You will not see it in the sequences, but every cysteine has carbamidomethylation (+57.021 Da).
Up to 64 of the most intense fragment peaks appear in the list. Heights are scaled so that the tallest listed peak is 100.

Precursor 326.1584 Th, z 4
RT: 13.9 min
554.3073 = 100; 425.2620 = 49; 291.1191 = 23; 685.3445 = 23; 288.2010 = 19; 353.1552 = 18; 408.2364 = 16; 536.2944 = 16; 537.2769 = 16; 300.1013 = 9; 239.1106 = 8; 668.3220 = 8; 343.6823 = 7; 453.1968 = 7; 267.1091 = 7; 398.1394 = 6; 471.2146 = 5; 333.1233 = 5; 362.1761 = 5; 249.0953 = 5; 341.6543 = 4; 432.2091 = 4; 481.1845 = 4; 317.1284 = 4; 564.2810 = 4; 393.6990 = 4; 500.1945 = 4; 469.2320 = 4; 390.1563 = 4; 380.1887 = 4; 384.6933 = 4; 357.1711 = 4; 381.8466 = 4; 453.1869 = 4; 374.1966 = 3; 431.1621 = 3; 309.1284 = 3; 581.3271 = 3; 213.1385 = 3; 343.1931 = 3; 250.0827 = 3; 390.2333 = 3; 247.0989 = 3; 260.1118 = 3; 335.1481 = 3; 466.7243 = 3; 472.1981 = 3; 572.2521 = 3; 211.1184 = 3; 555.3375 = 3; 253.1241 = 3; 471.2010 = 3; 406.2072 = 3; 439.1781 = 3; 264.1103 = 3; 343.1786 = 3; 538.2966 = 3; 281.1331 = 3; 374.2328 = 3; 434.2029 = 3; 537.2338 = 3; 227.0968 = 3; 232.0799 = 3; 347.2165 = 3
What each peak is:
ion	m/z
a2	211.1184
y3++	213.1385
b2	239.1106
internal EH	267.1091
y2	288.2010
b3-H2O	335.1481
y5++	343.1786
b3	353.1552
y6-H2O++	384.6933
y6++	393.6990
y3-NH3	408.2364
y3	425.2620
b7++	439.1781
y7-NH3++	466.7243
y4-H2O	536.2944
y4-NH3	537.2769
y4	554.3073
y5-NH3	668.3220
y5	685.3445
Match: HTNYTMEHIR 99%
Calculated monoisotopic mass: 1300.5983 Da; Error: +4.8 ppm; Backbone bonds with an ion: 7 of 9

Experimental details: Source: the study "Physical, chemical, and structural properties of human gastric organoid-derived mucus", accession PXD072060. The study's record names Homo sapiens and Sus scrofa domesticus. The enzyme used for digestion was trypsin. The peptides were measured on Bruker Daltonics timsTOF series.